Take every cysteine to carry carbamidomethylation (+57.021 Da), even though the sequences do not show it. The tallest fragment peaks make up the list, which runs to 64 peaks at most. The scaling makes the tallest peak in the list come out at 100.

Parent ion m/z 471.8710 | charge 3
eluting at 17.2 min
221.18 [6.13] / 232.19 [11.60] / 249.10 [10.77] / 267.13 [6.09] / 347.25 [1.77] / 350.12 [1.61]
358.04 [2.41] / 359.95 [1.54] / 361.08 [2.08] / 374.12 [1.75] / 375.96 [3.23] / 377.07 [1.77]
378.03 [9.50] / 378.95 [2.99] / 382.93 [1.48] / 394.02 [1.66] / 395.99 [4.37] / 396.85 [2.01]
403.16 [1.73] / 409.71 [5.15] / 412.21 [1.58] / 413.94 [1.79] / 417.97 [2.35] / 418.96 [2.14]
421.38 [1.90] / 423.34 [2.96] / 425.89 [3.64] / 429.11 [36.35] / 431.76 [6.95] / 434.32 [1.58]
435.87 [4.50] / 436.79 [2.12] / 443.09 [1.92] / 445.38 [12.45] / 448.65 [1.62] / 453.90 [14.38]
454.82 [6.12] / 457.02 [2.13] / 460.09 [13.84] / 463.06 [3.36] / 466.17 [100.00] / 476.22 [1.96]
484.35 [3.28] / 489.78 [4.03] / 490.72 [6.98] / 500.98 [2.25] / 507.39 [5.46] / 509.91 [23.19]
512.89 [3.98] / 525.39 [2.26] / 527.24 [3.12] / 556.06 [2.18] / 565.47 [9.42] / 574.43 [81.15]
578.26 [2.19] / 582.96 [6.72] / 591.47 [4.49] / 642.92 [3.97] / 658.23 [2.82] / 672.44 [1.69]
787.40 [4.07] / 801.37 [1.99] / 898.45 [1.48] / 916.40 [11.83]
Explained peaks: 232.19 y2, 409.71 y7^2, 445.38 y8^2, 509.91 y9^2, 574.43 y10^2, 642.92 y11^2, 429.11 y11^3, 267.13 b2, 565.47 y10-H2O^2, 249.10 b2-H2O, 378.03 b3-H2O, 578.26 b5-H2O, 466.17 precursor-H2O^3, 378.95 b3-H2O 13C
Proposed peptide: EHEEAARDEDGR
ID confidence: 0.99
PTMs: none; Precursor error: -0.3 ppm; Intensity explained: 64%; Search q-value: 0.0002; Order not fixed by the main ion series: A6-D10, G11-R12

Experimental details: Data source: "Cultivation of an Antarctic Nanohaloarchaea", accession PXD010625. Conditions of this sample: run type: fraction series; organism: Candidatus Nanohaloarchaeum antarcticus with Halorubrum lacusprofundi (enrichment co-culture); material: cells (whole cell protein extract); extract: SDS-PAGE gel slice, in-gel trypsin digest; fraction: gel slice 52-95 kDa. Protease used: trypsin. Instrument: Orbitrap Fusion Lumos. Fragment masses are of low resolution, good to about 0.5 m/z.